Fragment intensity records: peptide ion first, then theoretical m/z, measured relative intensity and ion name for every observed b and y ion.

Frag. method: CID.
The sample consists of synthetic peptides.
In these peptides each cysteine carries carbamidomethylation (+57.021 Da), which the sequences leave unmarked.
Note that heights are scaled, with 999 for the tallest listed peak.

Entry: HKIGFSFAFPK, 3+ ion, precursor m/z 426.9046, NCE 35
147.1128|100 <y1>, 231.6392|30 <y4 2+>, 244.1656|629 <y2>, 266.1612|80 <b2>, 292.1712|220 <b5 2+>
305.1734|200 <y5 2+>, 335.6872|60 <b6 2+>, 348.6894|120 <y6 2+>, 379.2452|140 <b3>, 391.2340|490 <y3>
409.2214|270 <b7 2+>, 436.2667|160 <b4>, 444.7400|250 <b8 2+>, 450.7343|20 <y8 2+>, 462.2711|999 <y4>
507.2764|40 <y9 2+>, 518.2742|380 <b9 2+>, 566.8005|270 <b10 2+>, 571.3239|120 <y10 2+>, 583.3351|300 <b5>
609.3395|689 <y5>, 670.3671|120 <b6>, 696.3715|450 <y6>, 817.4355|40 <b7>, 843.4399|30 <y7>
888.4727|90 <b8>, 900.4614|30 <y8>, 1035.5410|50 <b9>

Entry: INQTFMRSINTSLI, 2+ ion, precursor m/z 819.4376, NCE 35
332.2180|61 <y3>, 433.2657|91 <y4>, 547.3086|121 <y5>, 591.3210|91 <y10 2+>, 603.3084|61 <b10 2+>
604.3090|61 <b5>, 641.8448|61 <y11 2+>, 653.8323|151 <b11 2+>, 660.3926|61 <y6>, 697.3483|605 <b12 2+>
705.8741|151 <y12 2+>, 747.4247|91 <y7>, 753.8903|999 <b13 2+>, 762.8956|182 <y13 2+>, 891.4506|212 <b7>
903.5258|182 <y8>, 978.4825|121 <b8>, 1034.5663|151 <y9>, 1091.5667|575 <b9>, 1181.6348|121 <y10>
1205.6095|333 <b10>, 1282.6824|121 <y11>, 1306.6572|303 <b11>, 1393.6892|182 <b12>, 1410.7410|61 <y12>

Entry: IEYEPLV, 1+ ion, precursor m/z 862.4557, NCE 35
243.1339|20 <b2>, 328.2231|999 <y3>, 406.1973|90 <b3>, 457.2657|80 <y4>, 535.2399|490 <b4>
620.3290|180 <y5>, 632.2926|90 <b5>, 745.3767|879 <b6>

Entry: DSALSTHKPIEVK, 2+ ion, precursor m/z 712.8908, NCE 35
246.1812|214 <y2>, 274.1034|178 <b3>, 357.2314|125 <y6 2+>, 375.2238|71 <y3>, 387.1874|125 <b4>
425.7609|71 <y7 2+>, 469.2405|18 <b9 2+>, 474.2195|54 <b5>, 476.2847|36 <y8 2+>, 488.3079|36 <y4>
519.8007|196 <y9 2+>, 575.2672|18 <b6>, 576.3428|232 <y10 2+>, 585.3607|999 <y5>, 590.3038|89 <b11 2+>
611.8613|196 <y11 2+>, 639.8381|464 <b12 2+>, 655.3774|678 <y12 2+>, 840.4210|606 <b8>, 850.5145|339 <y7>
951.5622|321 <y8>, 1038.5942|535 <y9>, 1050.5579|161 <b10>, 1151.6783|54 <y10>, 1179.6005|606 <b11>
1278.6688|232 <b12>

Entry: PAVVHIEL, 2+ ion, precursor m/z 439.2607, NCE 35
132.1019|20 <y1>, 169.0972|80 <b2>, 252.6501|30 <b5 2+>, 261.1445|40 <y2>, 268.1656|40 <b3>
309.1921|80 <b6 2+>, 367.2340|30 <b4>, 374.2286|999 <y3>, 504.2929|170 <b5>, 511.2875|50 <y4>
610.3559|60 <y5>, 617.3770|220 <b6>, 709.4243|160 <y6>, 746.4196|80 <b7>, 780.4614|60 <y7>

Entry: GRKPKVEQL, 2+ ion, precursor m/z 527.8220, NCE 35
214.1299|60 <b2>, 260.1605|90 <y2>, 284.1899|20 <b5 2+>, 333.7241|20 <b6 2+>, 342.2248|130 <b3>
357.2133|30 <y6 2+>, 389.2031|100 <y3>, 398.2454|160 <b7 2+>, 439.2776|80 <b4>, 462.2747|999 <b8 2+>
488.2715|30 <y4>, 499.3113|30 <y8 2+>, 567.3726|240 <b5>, 616.3665|10 <y5>, 666.4410|310 <b6>
713.4192|130 <y6>, 795.4835|430 <b7>, 841.5142|90 <y7>

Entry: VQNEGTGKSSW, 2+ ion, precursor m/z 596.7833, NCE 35
205.0972|210 <y1>, 228.1343|340 <b2>, 292.1292|160 <y2>, 342.1772|90 <b3>, 361.6770|30 <y7 2+>
379.1612|60 <y3>, 426.1983|20 <y8 2+>, 471.2198|240 <b4>, 483.2198|40 <y9 2+>, 494.7383|70 <b10 2+>
507.2562|70 <y4>, 528.2413|50 <b5>, 547.2491|220 <y10 2+>, 564.2776|380 <y5>, 629.2889|60 <b6>
665.3253|130 <y6>, 686.3104|30 <b7>, 722.3468|639 <y7>, 814.4053|160 <b8>, 851.3893|150 <y8>
901.4374|190 <b9>, 965.4323|999 <y9>, 988.4694|420 <b10>

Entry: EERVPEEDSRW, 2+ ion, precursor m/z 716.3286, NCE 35
415.1936|60 <b3>, 448.2303|999 <y3>, 514.2620|40 <b4>, 563.2573|60 <y4>, 587.2860|190 <y9 2+>
614.2836|140 <b10 2+>, 651.8073|320 <y10 2+>, 692.2998|70 <y5>, 740.3574|60 <b6>, 869.4000|60 <b7>
918.3952|140 <y7>, 984.4269|829 <b8>, 1017.4636|50 <y8>

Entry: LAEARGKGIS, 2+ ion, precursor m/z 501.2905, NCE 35
185.1284|160 <b2>, 219.1339|30 <y2>, 276.1554|20 <y3>, 314.1711|50 <b3>, 344.7086|190 <y7 2+>
363.7165|50 <b7 2+>, 385.2082|40 <b4>, 392.2272|160 <b8 2+>, 404.2504|40 <y4>, 409.2299|280 <y8 2+>
444.7485|340 <y9 2+>, 448.7693|999 <b9 2+>, 461.2718|100 <y5>, 541.3093|70 <b5>, 598.3307|30 <b6>
617.3729|60 <y6>, 688.4100|180 <y7>, 726.4257|360 <b7>, 783.4471|230 <b8>, 817.4526|300 <y8>
888.4897|60 <y9>, 896.5312|20 <b9>

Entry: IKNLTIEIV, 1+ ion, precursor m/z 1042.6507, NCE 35
356.2292|50 <b3>, 469.3133|70 <b4>, 570.3610|420 <b5>, 683.4450|999 <b6>, 687.4287|90 <y6>
925.5717|160 <b8>

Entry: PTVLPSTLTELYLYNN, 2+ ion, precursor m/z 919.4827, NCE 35
298.1761|104 <b3>, 410.1670|270 <y3>, 411.2602|291 <b4>, 508.3130|42 <b5>, 523.2511|500 <y4>
595.3450|83 <b6>, 686.3144|749 <y5>, 696.3926|146 <b7>, 799.3985|562 <y6>, 809.4767|562 <b8>
910.5244|916 <b9>, 928.4411|62 <y7>, 1029.4888|270 <y8>, 1039.5670|728 <b10>, 1142.5729|187 <y9>
1152.6511|999 <b11>, 1243.6205|83 <y10>, 1315.7144|895 <b12>, 1427.7053|250 <y12>, 1428.7985|707 <b13>
1591.8618|208 <b14>

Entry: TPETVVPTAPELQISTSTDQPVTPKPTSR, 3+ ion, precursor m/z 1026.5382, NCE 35
491.7876|20 <y9 2+>, 528.2664|40 <b5>, 627.3348|70 <b6>, 685.3992|20 <y6>, 786.4468|10 <y7>
896.4724|10 <b9>, 982.5680|20 <y9>, 1091.5712|70 <y20 2+>, 1110.6266|40 <y10>, 1177.6135|20 <y22 2+>
1226.1399|999 <y23 2+>, 1275.6741|330 <y24 2+>, 1325.2084|60 <y25 2+>, 1326.7012|60 <y12>, 1375.7322|30 <y26 2+>

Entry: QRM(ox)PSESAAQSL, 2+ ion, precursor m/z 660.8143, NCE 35
219.1339|216 <y2>, 285.1670|57 <b2>, 347.1925|148 <y3>, 416.6845|11 <b7 2+>, 418.2296|114 <y4>
432.2024|182 <b3>, 452.2031|91 <b8 2+>, 487.7216|227 <b9 2+>, 489.2667|68 <y5>, 529.2551|102 <b4>
551.7509|999 <b10 2+>, 576.2988|170 <y6>, 595.2670|783 <b11 2+>, 596.7850|34 <y11 2+>, 616.2872|193 <b5>
705.3414|57 <y7>, 745.3298|216 <b6>, 832.3618|79 <b7>, 889.4261|238 <y9>, 903.3989|238 <b8>
974.4360|386 <b9>, 1036.4615|34 <y10>, 1102.4946|125 <b10>

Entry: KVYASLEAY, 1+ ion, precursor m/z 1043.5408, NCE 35
391.2340|20 <b3>, 462.2711|80 <b4>, 549.3031|60 <b5>, 582.2770|10 <y5>, 653.3141|10 <y6>
662.3872|280 <b6>, 791.4298|549 <b7>, 816.3774|70 <y7>, 862.4669|999 <b8>, 915.4458|10 <y8>